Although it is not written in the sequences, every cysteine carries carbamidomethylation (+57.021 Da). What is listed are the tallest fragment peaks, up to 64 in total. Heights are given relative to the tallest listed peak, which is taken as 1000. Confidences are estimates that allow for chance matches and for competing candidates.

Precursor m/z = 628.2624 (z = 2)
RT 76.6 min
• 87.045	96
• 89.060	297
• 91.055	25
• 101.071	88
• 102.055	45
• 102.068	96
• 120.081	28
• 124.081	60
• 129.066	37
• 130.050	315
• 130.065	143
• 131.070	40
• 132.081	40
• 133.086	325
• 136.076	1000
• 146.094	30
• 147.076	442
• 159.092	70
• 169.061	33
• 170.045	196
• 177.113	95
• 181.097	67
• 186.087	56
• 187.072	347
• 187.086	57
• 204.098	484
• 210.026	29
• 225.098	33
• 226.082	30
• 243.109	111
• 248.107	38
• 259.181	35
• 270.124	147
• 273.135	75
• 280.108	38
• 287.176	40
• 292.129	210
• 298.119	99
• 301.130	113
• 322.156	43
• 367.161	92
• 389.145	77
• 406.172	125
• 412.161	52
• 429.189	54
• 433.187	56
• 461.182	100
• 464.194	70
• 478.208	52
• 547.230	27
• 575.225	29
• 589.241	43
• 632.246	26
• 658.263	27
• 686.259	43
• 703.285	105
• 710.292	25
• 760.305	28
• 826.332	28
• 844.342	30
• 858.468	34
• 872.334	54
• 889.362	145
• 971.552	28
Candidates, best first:
  [Gln->pyro-Glu]-QWYQNWYGQ, 99%
Modifications: cyclisation to pyroglutamate on the N-terminus
Share of listed intensity explained: 66%
Bonds covered: 7 of 8
Annotation:
ion	m/z
y1	147.076
y2	204.098
y3	367.161
b2	298.119
b3	461.182
b4	589.241
b5	703.285
b6	889.362
y1-H2O	129.066
y1-NH3	130.050
y2-H2O	186.087
y2-NH3	187.072
b2-H2O	280.108
b5-NH3	686.259
b6-NH3	872.334
a2	270.124
a3	433.187
int. QN	243.109
int. NW-CO	273.135
int. YQ	292.129
int. NW	301.130
int. YQN	406.172
int. QNW	429.189
int. NWY	464.194
int. WYQ	478.208
immonium Q	101.071
immonium Y	136.076
immonium W	159.092

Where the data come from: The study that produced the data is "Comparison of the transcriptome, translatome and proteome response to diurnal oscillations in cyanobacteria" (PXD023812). Sample organism: Synechocystis sp. PCC 6803 substr. GT-I. The sample: strain: PCC 6803 substrain GT-I; material: cells; medium: BG-11; setting: turbidostat photobioreactor, artificial day-night light regime, 7% CO2. The protease here was trypsin. Run on Q Exactive HF, fragmented with HCD.